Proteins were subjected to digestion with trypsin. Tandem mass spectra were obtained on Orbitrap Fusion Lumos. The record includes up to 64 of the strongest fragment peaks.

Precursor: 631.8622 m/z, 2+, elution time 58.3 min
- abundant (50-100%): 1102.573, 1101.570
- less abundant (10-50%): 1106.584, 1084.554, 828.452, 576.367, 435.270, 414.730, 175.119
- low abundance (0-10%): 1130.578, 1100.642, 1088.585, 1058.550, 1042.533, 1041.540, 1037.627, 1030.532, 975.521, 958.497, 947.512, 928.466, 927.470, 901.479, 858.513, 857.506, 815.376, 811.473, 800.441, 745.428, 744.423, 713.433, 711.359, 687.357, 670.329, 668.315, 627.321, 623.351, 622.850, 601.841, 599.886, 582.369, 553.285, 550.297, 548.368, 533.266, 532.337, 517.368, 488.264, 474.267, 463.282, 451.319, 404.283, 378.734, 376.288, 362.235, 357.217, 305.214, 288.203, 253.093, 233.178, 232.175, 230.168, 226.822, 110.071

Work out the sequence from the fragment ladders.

Precursor record: m/z 631.8622 | charge 2+ | neutral mass 1261.710 Da.

For the y series, read from the C-terminus and start from water plus a proton (19.018):
y1 175.119: +156.101 = R
y2 288.203: +113.084 = L/I
y3 435.270: +147.067 = F
y4 550.297: +115.027 = D
y5 687.357: +137.060 = H
y6 800.441: +113.084 = L/I
y7 901.479: +101.038 = T
Beyond the last y ion, up to the whole peptide (MH+): 361.24 = G with the terminal +304.21

b ions: N-terminus first, starting mass one proton (1.007):
b1 362.235: +361.228 = G with the terminal +304.21
b2 463.282: +101.047 = T
b3 576.367: +113.085 = L/I
b4 713.433: +137.066 = H
b5 828.452: +115.019 = D
b6 975.521: +147.069 = F
From the end of the b ladder to the whole peptide (MH+, less water): 269.19 = a gap that could be L/I + R

Assigned peptide (tmtpro)-GTLHDFLR, theoretical mass 1261.710 Da. Telling L from I takes more than these masses.

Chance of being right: 0.99
Peak assignments:
110.071 → imm. H
175.119 → y1
288.203 → y2
305.214 → cleaved tag
357.217 → b4++
362.235 → b1
414.730 → b5++
435.270 → y3
463.282 → b2
488.264 → b6++
533.266 → y4-NH3
548.368 → a3
550.297 → y4
576.367 → b3
622.850 → p-H2O++
623.351 → p-NH3++
670.329 → y5-NH3
687.357 → y5
713.433 → b4
800.441 → y6
828.452 → b5
901.479 → y7
975.521 → b6